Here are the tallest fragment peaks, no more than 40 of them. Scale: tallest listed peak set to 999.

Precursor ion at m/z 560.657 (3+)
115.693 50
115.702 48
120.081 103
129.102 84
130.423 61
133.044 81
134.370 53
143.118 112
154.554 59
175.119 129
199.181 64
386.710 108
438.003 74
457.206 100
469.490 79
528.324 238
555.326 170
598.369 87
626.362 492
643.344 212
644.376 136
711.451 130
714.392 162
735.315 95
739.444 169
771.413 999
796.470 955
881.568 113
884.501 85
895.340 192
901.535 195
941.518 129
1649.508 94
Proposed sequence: RVLGEALGLGADGRPAK, firm
Modified residues: none
Formula: C72H126N24O22
Calculated monoisotopic mass: 1678.9479 Da
Bond coverage: 7 of 16
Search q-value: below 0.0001
Protein match: Uncharacterized protein (TGME49_229640, S8F075)
Location: 673-689
Order not shown by the fragments: R1-E5, A11-D12, G13-K17
Fragment assignments:
ion	m/z
y(5)	528.32
y(7)	714.39
y(8)	771.41
y(9)	884.50
y(10)	941.52
b(5)	555.33
b(6)	626.36
b(7)	739.44
b(8)	796.47
y(1)-H2O	129.10
b(2)-NH3++	120.08
a(6)	598.37
a(7)	711.45

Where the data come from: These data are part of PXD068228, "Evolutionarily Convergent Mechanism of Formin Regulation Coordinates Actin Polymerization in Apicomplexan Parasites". The biological source of the sample is Toxoplasma gondii ME49. Sample details: strain: ME49; extract: in-gel tryptic digest. The protein sample was treated with trypsin for digestion. What were the spectra measured on? Orbitrap Eclipse.